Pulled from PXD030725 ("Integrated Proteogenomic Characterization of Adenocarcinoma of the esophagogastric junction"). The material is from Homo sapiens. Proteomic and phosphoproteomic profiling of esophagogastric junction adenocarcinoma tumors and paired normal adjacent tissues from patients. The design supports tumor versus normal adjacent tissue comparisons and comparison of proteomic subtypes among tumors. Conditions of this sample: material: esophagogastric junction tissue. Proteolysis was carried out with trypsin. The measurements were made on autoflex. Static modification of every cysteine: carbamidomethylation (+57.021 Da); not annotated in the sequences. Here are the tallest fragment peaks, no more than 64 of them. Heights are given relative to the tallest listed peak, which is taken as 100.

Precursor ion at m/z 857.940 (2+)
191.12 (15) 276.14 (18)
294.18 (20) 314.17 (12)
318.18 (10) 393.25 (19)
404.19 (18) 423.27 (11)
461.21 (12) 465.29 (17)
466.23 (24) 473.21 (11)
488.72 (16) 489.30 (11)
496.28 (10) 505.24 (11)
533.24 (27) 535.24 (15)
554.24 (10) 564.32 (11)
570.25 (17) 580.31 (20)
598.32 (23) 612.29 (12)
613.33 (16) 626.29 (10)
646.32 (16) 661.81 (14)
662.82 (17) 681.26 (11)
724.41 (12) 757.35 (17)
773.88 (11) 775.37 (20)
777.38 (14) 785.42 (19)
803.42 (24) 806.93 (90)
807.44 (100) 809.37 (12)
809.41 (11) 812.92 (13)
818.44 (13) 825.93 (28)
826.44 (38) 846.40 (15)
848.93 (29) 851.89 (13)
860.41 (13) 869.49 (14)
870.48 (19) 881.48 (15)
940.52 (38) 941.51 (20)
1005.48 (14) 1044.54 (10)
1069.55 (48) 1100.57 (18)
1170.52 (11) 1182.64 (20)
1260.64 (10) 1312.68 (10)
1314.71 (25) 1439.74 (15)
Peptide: M[+15.9949]KQELEAEYLAVFK
Match confidence: high, 99%
Other possibilities: -
Molecular formula: C78H123N17O24S
Calculated mass: 1713.8648 Da
Share of listed intensity explained: 30%
Bonds covered: 9 of 13
Source protein: Sorting nexin-5 (SNX5, Q9Y5X3)
Organism: Homo sapiens
Observed mass: 1713.865 Da
Order not shown by the fragments: M1-K2, E8-L10, F13-K14
Annotated peaks:
191.12 (15)[?] 276.14 (18)[b2]
294.18 (20)[y2] 314.17 (12)[int. LEA]
318.18 (10)[?] 393.25 (19)[y3]
404.19 (18)[b3] 423.27 (11)[?]
461.21 (12)[?] 465.29 (17)[?]
466.23 (24)[?] 473.21 (11)[?]
488.72 (16)[?] 489.30 (11)[?]
496.28 (10)[?] 505.24 (11)[?]
533.24 (27)[b4] 535.24 (15)[?]
554.24 (10)[?] 564.32 (11)[?]
570.25 (17)[?] 580.31 (20)[?]
598.32 (23)[?] 612.29 (12)[?]
613.33 (16)[?] 626.29 (10)[b10(2+)]
646.32 (16)[b5] 661.81 (14)[b11(2+)]
662.82 (17)[?] 681.26 (11)[?]
724.41 (12)[?] 757.35 (17)[b6-H2O]
773.88 (11)[?] 775.37 (20)[b6]
777.38 (14)[?] 785.42 (19)[?]
803.42 (24)[?] 806.93 (90)[?]
807.44 (100)[?] 809.37 (12)[?]
809.41 (11)[?] 812.92 (13)[?]
818.44 (13)[?] 825.93 (28)[?]
826.44 (38)[?] 846.40 (15)[b7]
848.93 (29)[p-H2O(2+)] 851.89 (13)[?]
860.41 (13)[?] 869.49 (14)[y7]
870.48 (19)[?] 881.48 (15)[?]
940.52 (38)[y8] 941.51 (20)[?]
1005.48 (14)[?] 1044.54 (10)[?]
1069.55 (48)[y9] 1100.57 (18)[?]
1170.52 (11)[?] 1182.64 (20)[y10]
1260.64 (10)[?] 1312.68 (10)[?]
1314.71 (25)[?] 1439.74 (15)[y12]